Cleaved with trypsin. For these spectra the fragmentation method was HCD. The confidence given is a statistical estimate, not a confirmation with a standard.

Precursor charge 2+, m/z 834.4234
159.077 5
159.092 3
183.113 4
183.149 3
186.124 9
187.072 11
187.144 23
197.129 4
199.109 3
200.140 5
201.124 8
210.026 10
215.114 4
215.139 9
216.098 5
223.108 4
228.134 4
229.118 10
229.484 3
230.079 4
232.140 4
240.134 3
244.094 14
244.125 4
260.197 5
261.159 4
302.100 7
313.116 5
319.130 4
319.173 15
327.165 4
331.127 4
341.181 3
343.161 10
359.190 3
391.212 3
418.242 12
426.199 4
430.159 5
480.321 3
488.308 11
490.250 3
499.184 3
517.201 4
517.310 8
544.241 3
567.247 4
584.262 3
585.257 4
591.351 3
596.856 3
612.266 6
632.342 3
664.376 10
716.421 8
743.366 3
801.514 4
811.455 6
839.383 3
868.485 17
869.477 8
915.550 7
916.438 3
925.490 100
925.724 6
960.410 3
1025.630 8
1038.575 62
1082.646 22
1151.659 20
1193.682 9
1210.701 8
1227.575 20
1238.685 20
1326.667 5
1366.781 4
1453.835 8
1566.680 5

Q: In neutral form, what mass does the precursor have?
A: From (m/z − 1.00728) × 2 we get 1666.832 Da.

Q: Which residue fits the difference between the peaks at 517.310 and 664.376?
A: The gap equals 147.066 and corresponds to phenylalanine (F), which has a residue mass of 147.068.

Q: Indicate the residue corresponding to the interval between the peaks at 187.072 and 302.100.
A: It works out to 115.028, which fits aspartate (D) (residue mass 115.027).

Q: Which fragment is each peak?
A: a(2) at 159.077 | internal SL-H2O at 183.113 | b(2) at 187.072 | internal SL at 201.124 | y(2)-NH3 at 215.114 | internal QS at 216.098 | internal LGG at 228.134 | y(2) at 232.140 | internal DQ at 244.094 | b(3) at 302.100 | internal DQS-H2O at 313.116 | y(3) at 319.173 | internal DQS at 331.127 | y(4) at 418.242 | b(4) at 430.159 | b(5)-H2O at 499.184 | y(5) at 517.310 | b(6)-H2O at 612.266 | y(6) at 664.376 | b(7) at 743.366 | y(7) at 811.455 | b(9)-H2O at 839.383 | y(9) at 925.490 | y(10) at 1038.575 | y(11) at 1151.659 | y(12) at 1238.685

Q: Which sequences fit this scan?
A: GEDQSLLGGFFVVSGR
Estimated confidence: 0.99
Likely interfering peptide: TISGVQGPLVIIEDVK (2+, m/z 834.49): b(2) at 215.139 | y(4) at 490.250 | y(6) at 716.421 | y(9) at 1025.630 | y(10) at 1082.646 | y(11) at 1210.701 | y(14) at 1453.835